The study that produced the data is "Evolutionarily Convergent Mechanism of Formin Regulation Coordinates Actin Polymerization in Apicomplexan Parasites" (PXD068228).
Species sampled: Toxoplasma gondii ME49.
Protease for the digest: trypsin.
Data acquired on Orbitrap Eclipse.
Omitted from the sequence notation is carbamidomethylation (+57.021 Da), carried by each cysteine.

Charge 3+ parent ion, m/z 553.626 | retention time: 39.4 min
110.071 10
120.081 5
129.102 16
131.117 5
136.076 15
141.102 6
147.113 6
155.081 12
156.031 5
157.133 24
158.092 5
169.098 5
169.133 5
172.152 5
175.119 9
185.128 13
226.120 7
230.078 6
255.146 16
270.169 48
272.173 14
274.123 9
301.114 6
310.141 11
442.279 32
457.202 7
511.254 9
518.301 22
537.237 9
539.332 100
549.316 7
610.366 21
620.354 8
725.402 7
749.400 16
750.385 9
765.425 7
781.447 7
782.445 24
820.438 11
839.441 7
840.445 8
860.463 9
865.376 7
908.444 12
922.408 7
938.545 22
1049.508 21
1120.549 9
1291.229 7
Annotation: 110.071: Imm-H; 141.102: internal AP-CO; 155.081: internal PG; 157.133: a2+; 158.092: y1-NH3+; 169.098: internal AP; 175.119: y1+; 185.128: b2+; 226.120: internal APG; 230.078: internal GGD; 255.146: y2-NH3+; 270.169: y5++; 272.173: y2+; 301.114: internal AGGD; 442.279: y4+; 511.254: y11-H2O++; 539.332: y5+; 549.316: b6+; 610.366: y6+; 620.354: b7+; 725.402: y7+; 749.400: b8+; 820.438: b9+; 839.441: y9+; 1049.508: b12+; 1120.549: b13+
Putative peptide: ALVAHGAEAGGDAPGLPR
Assignment confidence: 99%
Modified residues: none
Chemical formula: C71H115N23O23
Matched intensity: 64%
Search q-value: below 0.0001
Protein match: Glycosyl hydrolases family 35 protein (TGME49_320588, S8F9X9)
Species: Toxoplasma gondii
Precursor neutral mass: 1657.856 Da